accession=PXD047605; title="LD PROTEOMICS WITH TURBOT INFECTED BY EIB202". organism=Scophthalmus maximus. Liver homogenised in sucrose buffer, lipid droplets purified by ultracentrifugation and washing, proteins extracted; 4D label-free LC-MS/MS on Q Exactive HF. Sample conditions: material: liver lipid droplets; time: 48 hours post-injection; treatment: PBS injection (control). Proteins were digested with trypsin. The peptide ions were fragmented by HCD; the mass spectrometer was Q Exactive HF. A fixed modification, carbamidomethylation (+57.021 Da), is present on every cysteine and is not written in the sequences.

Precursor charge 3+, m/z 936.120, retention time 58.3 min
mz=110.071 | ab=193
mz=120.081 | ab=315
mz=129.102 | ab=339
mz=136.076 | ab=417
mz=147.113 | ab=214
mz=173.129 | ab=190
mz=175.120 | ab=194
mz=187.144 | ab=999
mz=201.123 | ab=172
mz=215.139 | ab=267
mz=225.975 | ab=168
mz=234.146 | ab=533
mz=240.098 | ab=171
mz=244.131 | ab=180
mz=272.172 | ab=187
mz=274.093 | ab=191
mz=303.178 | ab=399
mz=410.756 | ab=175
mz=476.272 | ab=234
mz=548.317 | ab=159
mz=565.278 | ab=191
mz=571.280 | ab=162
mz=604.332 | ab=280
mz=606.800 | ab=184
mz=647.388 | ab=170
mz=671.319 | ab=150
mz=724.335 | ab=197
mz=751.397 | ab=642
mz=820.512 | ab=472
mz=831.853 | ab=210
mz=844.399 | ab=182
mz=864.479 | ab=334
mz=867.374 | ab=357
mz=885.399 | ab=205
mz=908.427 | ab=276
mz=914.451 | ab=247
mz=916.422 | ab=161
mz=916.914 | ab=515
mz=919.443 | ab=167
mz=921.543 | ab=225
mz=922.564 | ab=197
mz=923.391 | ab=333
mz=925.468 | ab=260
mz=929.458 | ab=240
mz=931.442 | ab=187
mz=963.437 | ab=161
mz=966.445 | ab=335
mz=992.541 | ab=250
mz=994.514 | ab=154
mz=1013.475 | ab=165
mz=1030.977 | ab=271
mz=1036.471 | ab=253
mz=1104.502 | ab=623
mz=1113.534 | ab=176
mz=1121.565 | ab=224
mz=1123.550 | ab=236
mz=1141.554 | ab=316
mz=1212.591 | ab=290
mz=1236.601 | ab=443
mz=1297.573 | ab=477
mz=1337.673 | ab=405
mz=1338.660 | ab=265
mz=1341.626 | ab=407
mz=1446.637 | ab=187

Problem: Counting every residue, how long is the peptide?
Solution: Peptide length = 24 residues.

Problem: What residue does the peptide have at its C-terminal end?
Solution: Lysine, K.

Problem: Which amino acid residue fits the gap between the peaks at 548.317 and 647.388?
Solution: The separation is 99.071, consistent with valine (V) at residue mass 99.068.

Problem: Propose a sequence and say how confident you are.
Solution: VPTHIVDYSEAEQTDEQLFQEISK
Confidence: 99%

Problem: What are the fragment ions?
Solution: imm(H) = 110.07; imm(F) = 120.08; y1-H2O = 129.10; imm(Y) = 136.08; y1 = 147.11; y2 = 234.15; y4 = 476.27; b5 = 548.32; b10²⁺ = 571.28; y5 = 604.33; b11²⁺ = 606.80; b6 = 647.39; b12²⁺ = 671.32; y6 = 751.40; y7 = 864.48; b8 = 925.47; b17-NH3²⁺ = 963.44; y8 = 992.54; b9-H2O = 994.51; b10-H2O = 1123.55; b10 = 1141.55; b11 = 1212.59; y10 = 1236.60; y11 = 1337.67; b12 = 1341.63

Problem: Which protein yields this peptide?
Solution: Putative mitochondrial Rho GTPase 1 (SMAX5B_007302, A0A2U9BNU7), residues 469 to 492 (other genes whose proteins hold it: 2).